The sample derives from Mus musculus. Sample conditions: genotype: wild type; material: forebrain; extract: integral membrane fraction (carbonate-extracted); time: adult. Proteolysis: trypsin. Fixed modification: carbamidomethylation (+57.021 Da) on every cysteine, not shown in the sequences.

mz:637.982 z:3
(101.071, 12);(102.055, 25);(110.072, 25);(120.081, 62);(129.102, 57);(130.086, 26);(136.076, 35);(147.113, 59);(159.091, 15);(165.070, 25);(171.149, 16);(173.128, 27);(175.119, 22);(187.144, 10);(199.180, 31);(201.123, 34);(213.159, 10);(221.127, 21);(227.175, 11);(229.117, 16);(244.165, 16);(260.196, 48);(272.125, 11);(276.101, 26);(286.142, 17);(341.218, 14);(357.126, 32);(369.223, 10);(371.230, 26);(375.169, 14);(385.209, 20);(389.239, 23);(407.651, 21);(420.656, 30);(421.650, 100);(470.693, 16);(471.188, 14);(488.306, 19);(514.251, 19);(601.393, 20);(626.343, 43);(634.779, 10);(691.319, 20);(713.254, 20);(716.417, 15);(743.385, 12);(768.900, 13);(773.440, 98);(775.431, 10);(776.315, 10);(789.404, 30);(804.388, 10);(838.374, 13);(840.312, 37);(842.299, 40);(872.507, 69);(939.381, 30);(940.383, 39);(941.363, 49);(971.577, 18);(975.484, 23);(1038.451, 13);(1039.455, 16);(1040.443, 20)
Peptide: M(ox)QVNAEEVVVGDLVEIK and an aluminium ion in place of three protons (+23.958 Da), position not fixed by the fragments, probability 0.90
From protein: Sodium/potassium-transporting ATPase subunit alpha-3 (Atp1a3, Q6PIC6)
Residues: 168-184
Taxon: Mus musculus
Neutral mass: 1910.924 Da
Assignments:
(101.071, 12) <Imm-Q>;(102.055, 25) <Imm-E>;(110.072, 25) <?>;(120.081, 62) <?>;(129.102, 57) <y1-H2O>;(130.086, 26) <y1-NH3>;(136.076, 35) <?>;(147.113, 59) <y1>;(159.091, 15) <?>;(165.070, 25) <?>;(171.149, 16) <?>;(173.128, 27) <?>;(175.119, 22) <?>;(187.144, 10) <?>;(199.180, 31) <?>;(201.123, 34) <?>;(213.159, 10) <?>;(221.127, 21) <?>;(227.175, 11) <?>;(229.117, 16) <?>;(244.165, 16) <?>;(260.196, 48) <y2>;(272.125, 11) <int VGD>;(276.101, 26) <b2>;(286.142, 17) <int GDL>;(341.218, 14) <?>;(357.126, 32) <?>;(369.223, 10) <?>;(371.230, 26) <y3-H2O>;(375.169, 14) <b3>;(385.209, 20) <int VGDL>;(389.239, 23) <y3>;(407.651, 21) <?>;(420.656, 30) <?>;(421.650, 100) <?>;(470.693, 16) <?>;(471.188, 14) <?>;(488.306, 19) <y4>;(514.251, 19) <?>;(601.393, 20) <y5>;(626.343, 43) <?>;(634.779, 10) <?>;(691.319, 20) <?>;(713.254, 20) <b6>;(716.417, 15) <y6>;(743.385, 12) <?>;(768.900, 13) <?>;(773.440, 98) <y7>;(775.431, 10) <?>;(776.315, 10) <?>;(789.404, 30) <?>;(804.388, 10) <?>;(838.374, 13) <?>;(840.312, 37) <?>;(842.299, 40) <b7>;(872.507, 69) <y8>;(939.381, 30) <?>;(940.383, 39) <?>;(941.363, 49) <b8>;(971.577, 18) <y9>;(975.484, 23) <?>;(1038.451, 13) <?>;(1039.455, 16) <?>;(1040.443, 20) <b9>